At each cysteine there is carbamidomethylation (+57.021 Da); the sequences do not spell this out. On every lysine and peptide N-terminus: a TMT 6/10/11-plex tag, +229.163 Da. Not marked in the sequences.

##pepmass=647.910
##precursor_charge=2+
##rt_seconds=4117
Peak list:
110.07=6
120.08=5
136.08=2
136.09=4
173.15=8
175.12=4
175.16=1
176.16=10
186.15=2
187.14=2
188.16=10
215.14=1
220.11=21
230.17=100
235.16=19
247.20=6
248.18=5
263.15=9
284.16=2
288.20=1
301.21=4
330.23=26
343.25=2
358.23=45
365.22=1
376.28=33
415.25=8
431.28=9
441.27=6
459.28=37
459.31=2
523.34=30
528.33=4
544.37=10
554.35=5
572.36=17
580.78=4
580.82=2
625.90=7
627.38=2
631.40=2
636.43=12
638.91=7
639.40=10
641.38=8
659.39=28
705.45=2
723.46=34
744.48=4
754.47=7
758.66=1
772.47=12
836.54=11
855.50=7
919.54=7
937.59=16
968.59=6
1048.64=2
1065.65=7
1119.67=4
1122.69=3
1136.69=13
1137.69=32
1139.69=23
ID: QTISLFK (high, 99%)
Calculated monoisotopic mass: 1293.8062 Da
Share of listed intensity explained: 67%
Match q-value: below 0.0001
Protein: E3 ubiquitin-protein ligase CBL (Cbl, P22682)
Taxon: Mus musculus
Neutral mass: 1293.805 Da
Order not fixed by the main ion series: none
Assignments:
  120.08 immonium F
  187.14 internal TI-CO
  215.14 internal TI
  230.17 tag ion
  330.23 a1
  358.23 b1
  376.28 y1
  431.28 a2
  441.27 b2-H2O
  459.28 b2
  523.34 y2
  544.37 a3
  554.35 b3-H2O
  572.36 b3
  631.40 a4
  636.43 y3
  638.91 parent-H2O²⁺
  639.40 parent-NH3²⁺
  641.38 b4-H2O
  659.39 b4
  705.45 y4-H2O
  723.46 y4
  744.48 a5
  754.47 b5-H2O
  772.47 b5
  836.54 y5
  919.54 b6
  937.59 y6

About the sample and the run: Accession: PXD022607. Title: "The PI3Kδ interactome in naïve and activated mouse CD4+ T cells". Source species: Mus musculus. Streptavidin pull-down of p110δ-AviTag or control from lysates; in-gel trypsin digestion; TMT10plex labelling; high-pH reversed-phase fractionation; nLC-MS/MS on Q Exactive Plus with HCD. Recorded for this sample: material: CD4+ T cell blasts; extract: streptavidin affinity purification; mixed: p110δ-AviTag vs control pull-down, unstimulated vs TCR-stimulated. Proteins were digested with trypsin. Peptides were fragmented with HCD and the spectra were recorded on Q Exactive Plus.